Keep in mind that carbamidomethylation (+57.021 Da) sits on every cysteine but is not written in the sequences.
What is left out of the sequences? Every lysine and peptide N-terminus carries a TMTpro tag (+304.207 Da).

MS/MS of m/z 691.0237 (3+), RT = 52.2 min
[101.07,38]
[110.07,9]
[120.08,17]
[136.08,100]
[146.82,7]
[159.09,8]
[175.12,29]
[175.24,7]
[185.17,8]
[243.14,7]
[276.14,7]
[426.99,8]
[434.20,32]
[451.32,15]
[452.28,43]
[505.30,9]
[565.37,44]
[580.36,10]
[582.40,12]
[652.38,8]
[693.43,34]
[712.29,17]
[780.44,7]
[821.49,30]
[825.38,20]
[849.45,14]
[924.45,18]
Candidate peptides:
1) FLQQYYVIYDSGDR, probability 99%
Formula: C90[13C]7H140N20[15N]2O28
Intensity explained: 75%
Bonds covered: 9 of 13
From protein: Nuclear RNA export factor 1 (Nxf1, Q99JX7)
Taxon: Mus musculus
Precursor neutral mass: 2070.049 Da
Order not fixed by the main ion series: Y9-D10, S11-D13
What each peak is:
101.07	immonium Q
120.08	immonium F
136.08	immonium Y
175.12	y1
434.20	y4
452.28	b1
565.37	b2
693.43	b3
712.29	y6
821.49	b4
825.38	y7
924.45	y8

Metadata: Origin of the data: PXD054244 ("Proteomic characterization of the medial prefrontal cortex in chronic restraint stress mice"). Sample origin: Mus musculus. Conditions of this sample: material: medial prefrontal cortex. Proteolysis: trypsin. Data acquired on Orbitrap Fusion Lumos.